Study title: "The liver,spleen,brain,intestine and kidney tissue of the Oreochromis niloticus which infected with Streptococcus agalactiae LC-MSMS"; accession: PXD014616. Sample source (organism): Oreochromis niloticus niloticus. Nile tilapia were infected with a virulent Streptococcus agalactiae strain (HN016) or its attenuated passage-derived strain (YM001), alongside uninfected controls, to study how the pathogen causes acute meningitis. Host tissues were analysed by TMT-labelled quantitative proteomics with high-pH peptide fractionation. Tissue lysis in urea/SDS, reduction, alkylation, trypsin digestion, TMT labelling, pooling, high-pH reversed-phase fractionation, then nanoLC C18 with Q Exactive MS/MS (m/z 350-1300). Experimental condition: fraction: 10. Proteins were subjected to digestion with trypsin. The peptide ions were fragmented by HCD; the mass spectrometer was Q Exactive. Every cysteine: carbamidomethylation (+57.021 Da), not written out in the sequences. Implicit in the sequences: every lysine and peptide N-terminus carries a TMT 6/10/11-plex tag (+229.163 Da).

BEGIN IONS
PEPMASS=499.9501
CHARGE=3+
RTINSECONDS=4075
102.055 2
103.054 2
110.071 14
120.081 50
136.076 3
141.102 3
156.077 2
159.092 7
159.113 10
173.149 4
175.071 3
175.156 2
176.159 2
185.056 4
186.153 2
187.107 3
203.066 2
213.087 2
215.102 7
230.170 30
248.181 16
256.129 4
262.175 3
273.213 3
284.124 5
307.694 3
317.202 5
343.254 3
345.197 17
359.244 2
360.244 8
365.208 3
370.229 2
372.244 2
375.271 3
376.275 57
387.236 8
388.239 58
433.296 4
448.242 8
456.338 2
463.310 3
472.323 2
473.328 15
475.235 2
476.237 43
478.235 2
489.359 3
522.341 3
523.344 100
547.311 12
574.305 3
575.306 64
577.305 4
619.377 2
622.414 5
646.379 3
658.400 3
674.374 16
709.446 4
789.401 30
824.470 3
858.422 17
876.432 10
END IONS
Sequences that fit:
#1 DMVVDSVFK 99%
Chemical formula: C62[13C]8H114N12[15N]2O19S; Monoisotopic mass: 1496.8314 Da; Error: -2.0 ppm; Matched intensity: 70%; Neutral mass: 1496.828 Da; Residues the ladder does not order: none
Marked peaks:
120.081  imm. F
159.113  internal SV-28
175.071  internal DS-28
185.056  internal DS-18
187.107  internal SV
203.066  internal DS
215.102  internal VD
230.170  tag ion
262.175  y2^2+
317.202  a1
345.197  b1
376.275  y1
448.242  a2
476.237  b2
523.344  y2
547.311  a3
575.306  b3
622.414  y3
646.379  a4
674.374  b4
709.446  y4
789.401  b5
824.470  y5
858.422  b6-18
876.432  b6